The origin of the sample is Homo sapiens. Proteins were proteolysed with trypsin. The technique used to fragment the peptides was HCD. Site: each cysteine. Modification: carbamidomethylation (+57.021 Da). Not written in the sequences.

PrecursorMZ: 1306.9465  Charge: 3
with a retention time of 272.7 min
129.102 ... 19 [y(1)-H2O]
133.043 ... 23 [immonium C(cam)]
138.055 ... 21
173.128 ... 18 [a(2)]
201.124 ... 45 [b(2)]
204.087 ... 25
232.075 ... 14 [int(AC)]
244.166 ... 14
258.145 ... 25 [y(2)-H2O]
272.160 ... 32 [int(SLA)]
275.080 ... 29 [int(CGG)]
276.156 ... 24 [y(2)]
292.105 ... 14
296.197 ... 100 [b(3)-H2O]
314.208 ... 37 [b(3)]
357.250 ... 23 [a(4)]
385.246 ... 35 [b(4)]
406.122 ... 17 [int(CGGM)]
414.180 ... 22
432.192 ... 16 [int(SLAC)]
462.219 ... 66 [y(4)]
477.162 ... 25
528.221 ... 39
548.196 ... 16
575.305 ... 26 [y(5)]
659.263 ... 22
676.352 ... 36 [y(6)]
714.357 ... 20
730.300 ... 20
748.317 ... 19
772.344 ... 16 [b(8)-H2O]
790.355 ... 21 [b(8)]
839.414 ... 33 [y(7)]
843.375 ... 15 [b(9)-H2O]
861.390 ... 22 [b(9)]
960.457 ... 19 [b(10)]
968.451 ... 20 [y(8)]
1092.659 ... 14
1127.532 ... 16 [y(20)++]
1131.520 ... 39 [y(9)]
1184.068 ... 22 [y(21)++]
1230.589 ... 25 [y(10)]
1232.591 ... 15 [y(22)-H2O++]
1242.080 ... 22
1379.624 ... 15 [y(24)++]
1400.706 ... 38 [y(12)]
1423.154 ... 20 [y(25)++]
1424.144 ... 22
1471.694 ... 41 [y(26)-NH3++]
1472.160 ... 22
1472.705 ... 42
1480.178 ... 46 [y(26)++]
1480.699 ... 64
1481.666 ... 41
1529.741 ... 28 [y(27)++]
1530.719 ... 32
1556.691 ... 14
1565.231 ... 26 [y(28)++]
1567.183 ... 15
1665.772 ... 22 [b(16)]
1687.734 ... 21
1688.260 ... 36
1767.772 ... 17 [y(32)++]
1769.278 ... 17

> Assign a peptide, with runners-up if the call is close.
LSLACGGMAVNSFEDLTVDCLGHAGLVYEYTLGEEK 0.99